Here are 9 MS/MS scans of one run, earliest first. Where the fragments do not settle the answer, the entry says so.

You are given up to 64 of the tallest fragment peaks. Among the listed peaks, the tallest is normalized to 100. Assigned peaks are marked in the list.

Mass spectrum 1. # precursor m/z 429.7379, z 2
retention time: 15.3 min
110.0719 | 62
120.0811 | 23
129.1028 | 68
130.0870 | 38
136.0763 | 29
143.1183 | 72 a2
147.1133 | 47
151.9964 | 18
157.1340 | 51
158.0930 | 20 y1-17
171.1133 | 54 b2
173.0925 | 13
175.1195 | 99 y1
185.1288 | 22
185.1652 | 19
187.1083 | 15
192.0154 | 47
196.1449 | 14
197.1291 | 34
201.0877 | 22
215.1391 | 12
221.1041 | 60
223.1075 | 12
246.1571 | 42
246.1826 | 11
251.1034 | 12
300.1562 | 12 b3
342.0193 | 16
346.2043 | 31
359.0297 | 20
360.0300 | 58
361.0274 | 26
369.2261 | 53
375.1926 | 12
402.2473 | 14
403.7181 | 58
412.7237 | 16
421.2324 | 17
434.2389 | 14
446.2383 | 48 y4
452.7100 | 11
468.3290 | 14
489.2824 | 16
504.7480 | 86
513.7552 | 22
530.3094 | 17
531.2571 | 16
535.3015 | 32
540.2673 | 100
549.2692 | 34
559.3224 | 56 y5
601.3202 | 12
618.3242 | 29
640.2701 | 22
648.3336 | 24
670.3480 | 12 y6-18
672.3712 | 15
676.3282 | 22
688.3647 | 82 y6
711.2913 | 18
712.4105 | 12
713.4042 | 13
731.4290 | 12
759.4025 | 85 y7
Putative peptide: VAELAE(+14.02)GR [fairly confident]
Modified residues: methylation on E6
Monoisotopic mass: 857.4607 Da
Backbone bonds with an ion: 5 of 7
Observed mass: 857.461 Da

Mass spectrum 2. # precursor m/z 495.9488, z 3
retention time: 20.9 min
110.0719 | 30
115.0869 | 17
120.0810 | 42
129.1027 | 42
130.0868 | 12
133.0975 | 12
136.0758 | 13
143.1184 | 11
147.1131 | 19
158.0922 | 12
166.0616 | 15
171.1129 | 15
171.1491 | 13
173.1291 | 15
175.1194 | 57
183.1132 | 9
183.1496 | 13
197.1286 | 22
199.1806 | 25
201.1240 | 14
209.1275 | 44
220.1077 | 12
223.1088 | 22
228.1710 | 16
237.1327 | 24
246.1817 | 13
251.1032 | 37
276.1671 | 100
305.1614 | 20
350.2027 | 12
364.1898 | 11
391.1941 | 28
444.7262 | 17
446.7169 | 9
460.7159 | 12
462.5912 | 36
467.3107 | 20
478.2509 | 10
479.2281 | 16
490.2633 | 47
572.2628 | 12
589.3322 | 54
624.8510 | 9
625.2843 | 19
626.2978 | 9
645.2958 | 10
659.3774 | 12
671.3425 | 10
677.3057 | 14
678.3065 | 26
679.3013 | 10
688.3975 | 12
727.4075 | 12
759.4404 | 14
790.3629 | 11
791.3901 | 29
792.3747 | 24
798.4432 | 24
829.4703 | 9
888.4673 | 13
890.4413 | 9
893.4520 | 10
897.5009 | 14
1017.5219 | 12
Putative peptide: none found
Observed mass: 1484.825 Da

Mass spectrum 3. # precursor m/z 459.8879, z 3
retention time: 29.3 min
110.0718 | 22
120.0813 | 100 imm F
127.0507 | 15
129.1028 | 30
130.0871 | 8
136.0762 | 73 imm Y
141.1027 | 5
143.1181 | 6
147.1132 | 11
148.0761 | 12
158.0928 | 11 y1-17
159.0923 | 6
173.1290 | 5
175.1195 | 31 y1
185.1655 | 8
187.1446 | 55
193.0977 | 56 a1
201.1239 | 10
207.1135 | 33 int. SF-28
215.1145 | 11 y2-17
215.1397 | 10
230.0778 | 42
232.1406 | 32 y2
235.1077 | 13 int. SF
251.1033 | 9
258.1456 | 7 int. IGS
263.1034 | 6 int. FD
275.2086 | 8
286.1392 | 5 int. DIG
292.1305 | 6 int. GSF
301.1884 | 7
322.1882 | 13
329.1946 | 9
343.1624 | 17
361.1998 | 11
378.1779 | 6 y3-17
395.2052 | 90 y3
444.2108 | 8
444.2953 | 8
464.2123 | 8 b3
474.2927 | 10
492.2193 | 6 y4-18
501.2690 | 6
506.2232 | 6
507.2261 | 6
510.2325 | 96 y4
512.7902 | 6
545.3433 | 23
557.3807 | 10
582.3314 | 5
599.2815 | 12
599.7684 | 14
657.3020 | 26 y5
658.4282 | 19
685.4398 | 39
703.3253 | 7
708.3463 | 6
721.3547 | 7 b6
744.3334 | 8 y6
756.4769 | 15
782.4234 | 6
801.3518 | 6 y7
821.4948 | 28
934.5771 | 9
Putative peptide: (+57.02)-YKDIGSFDYGR [tentative]; alternatively YKD(+57.02)IGSFDYGR [doubtful]; alternatively YK(+57.02)DIGSFDYGR [doubtful]
Localization is not certain.
Observed mass: 1376.642 Da

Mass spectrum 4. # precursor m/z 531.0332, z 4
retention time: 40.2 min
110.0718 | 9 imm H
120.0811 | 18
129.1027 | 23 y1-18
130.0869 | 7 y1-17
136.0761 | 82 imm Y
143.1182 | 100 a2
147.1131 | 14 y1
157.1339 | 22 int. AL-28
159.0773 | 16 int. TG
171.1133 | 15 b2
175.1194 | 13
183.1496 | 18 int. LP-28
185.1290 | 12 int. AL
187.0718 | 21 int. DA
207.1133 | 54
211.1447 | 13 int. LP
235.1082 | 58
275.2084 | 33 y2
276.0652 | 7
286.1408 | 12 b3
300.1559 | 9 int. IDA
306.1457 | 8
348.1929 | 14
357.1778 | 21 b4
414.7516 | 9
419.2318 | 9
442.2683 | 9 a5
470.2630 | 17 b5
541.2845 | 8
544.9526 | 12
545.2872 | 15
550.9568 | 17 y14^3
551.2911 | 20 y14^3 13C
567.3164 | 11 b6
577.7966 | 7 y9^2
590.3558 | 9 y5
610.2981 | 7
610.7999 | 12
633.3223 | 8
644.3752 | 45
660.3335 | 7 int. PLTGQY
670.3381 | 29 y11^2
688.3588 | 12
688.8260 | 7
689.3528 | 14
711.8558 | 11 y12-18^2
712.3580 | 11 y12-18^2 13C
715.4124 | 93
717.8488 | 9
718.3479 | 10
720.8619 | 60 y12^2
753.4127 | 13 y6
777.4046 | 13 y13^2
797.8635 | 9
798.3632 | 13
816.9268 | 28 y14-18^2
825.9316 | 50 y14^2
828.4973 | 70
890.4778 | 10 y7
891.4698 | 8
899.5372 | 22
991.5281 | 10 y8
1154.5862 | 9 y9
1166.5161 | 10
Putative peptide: GIDALPLTGQYTHYSLDKK via the M+1 peak [confident]
Modified residues: none
Monoisotopic mass: 2119.0950 Da
Backbone bonds with an ion: 14 of 18
Observed mass: 2120.104 Da (M+1 peak)

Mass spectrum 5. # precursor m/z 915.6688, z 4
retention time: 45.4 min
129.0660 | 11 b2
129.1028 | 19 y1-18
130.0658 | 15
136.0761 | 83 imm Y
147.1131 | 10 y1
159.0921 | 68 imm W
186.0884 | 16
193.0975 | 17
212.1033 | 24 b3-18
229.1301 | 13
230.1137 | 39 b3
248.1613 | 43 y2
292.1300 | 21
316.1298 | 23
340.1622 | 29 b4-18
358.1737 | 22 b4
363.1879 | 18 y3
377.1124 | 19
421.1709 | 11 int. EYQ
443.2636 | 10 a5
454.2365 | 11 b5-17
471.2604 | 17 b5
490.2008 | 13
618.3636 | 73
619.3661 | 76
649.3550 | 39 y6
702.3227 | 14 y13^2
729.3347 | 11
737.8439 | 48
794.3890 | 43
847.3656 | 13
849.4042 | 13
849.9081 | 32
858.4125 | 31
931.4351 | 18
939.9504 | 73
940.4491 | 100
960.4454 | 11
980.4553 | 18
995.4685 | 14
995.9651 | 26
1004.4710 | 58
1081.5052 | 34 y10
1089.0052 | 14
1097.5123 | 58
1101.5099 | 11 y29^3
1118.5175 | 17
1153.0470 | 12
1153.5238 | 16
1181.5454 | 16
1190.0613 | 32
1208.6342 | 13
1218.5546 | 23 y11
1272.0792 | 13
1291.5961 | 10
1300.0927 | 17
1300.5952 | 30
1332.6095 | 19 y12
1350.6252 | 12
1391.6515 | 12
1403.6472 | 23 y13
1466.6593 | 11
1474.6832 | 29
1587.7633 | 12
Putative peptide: GATQINDMLTGYGQWEYQISANHSESD(+14.02)SAKDTK [doubtful]; alternatively GATQINDMLTGYGQWEYQISANHSE(+14.02)SDSAKDTK [doubtful]
Localization is not certain.
Observed mass: 3658.646 Da

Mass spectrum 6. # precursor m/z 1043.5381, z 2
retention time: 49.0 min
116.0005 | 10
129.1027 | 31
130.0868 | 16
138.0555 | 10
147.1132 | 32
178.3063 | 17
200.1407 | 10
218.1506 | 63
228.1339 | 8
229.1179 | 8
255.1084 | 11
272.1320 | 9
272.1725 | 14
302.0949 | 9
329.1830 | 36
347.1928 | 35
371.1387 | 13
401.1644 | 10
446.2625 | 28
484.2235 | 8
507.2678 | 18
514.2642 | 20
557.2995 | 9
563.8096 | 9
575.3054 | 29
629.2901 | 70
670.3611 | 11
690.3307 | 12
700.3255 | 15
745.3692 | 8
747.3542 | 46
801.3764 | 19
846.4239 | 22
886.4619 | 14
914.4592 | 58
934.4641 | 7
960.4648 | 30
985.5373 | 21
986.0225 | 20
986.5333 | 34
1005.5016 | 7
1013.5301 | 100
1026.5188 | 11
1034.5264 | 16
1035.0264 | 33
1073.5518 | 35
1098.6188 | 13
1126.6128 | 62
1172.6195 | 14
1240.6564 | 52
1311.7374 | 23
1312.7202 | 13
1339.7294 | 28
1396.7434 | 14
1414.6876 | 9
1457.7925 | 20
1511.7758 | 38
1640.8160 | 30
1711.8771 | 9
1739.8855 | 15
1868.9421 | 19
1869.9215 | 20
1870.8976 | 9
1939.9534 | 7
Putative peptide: none found
Observed mass: 2085.062 Da

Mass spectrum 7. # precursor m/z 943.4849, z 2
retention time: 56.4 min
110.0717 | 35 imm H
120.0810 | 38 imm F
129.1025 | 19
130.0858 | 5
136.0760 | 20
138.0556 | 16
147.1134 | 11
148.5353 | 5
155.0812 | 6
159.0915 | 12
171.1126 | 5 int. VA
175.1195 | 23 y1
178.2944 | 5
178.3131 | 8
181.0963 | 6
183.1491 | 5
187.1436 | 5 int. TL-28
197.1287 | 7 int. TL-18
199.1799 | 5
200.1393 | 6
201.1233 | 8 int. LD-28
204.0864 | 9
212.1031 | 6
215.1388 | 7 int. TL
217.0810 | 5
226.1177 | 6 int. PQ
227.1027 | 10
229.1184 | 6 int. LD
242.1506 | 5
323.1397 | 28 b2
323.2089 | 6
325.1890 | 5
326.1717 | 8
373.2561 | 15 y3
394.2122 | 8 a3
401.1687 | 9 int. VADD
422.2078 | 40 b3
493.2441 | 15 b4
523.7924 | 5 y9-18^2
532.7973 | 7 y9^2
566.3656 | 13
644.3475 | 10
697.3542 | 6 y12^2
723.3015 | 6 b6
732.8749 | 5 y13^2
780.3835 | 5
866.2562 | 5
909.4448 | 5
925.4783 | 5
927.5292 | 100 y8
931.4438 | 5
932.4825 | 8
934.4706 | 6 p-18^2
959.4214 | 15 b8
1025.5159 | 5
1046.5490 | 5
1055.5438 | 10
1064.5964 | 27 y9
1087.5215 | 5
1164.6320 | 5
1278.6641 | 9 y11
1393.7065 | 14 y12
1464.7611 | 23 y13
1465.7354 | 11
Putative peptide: (+27.99)-FFVADDVHPQTLDVVR [fairly confident]
Modified residues: formylation on the N-terminus
Monoisotopic mass: 1884.9370 Da
Backbone bonds with an ion: 9 of 15
Observed mass: 1884.955 Da

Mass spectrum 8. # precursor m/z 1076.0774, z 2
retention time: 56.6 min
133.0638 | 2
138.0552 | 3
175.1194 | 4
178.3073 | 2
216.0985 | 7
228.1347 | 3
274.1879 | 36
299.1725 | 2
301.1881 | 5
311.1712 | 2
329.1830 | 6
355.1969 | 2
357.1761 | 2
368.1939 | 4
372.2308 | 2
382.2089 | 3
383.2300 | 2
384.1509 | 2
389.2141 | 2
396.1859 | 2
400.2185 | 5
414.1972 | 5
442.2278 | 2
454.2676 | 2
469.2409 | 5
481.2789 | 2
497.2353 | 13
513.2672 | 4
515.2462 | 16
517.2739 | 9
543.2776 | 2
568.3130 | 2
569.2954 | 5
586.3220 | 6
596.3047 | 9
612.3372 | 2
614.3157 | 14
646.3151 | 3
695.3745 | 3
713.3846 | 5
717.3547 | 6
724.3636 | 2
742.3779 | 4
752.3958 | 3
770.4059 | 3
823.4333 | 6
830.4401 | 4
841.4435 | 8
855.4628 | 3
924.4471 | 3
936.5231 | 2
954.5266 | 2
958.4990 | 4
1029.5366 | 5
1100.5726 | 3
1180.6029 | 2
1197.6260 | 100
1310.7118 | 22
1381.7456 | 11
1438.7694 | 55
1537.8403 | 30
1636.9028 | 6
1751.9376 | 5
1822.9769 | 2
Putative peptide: no reliable match
Observed mass: 2150.140 Da

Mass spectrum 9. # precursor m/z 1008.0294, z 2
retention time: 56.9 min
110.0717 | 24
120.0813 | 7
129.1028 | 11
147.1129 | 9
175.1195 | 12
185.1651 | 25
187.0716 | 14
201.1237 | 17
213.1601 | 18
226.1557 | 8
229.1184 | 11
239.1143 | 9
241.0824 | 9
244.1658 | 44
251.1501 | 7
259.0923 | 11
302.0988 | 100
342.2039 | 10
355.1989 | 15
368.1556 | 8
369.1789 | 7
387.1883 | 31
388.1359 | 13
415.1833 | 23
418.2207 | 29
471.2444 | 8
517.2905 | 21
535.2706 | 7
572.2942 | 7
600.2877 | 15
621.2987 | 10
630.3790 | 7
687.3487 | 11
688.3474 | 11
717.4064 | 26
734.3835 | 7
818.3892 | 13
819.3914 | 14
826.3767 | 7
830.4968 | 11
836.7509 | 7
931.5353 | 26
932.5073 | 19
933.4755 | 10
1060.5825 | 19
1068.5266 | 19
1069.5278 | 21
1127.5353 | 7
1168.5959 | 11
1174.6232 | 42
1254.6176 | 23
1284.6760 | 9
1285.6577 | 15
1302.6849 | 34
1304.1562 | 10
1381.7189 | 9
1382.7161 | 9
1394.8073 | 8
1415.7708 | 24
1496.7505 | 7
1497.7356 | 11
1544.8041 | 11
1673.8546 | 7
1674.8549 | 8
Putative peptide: none found
Observed mass: 2014.044 Da

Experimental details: enzyme=trypsin. The measurements used Orbitrap Fusion Lumos as the mass spectrometer and HCD for fragmentation.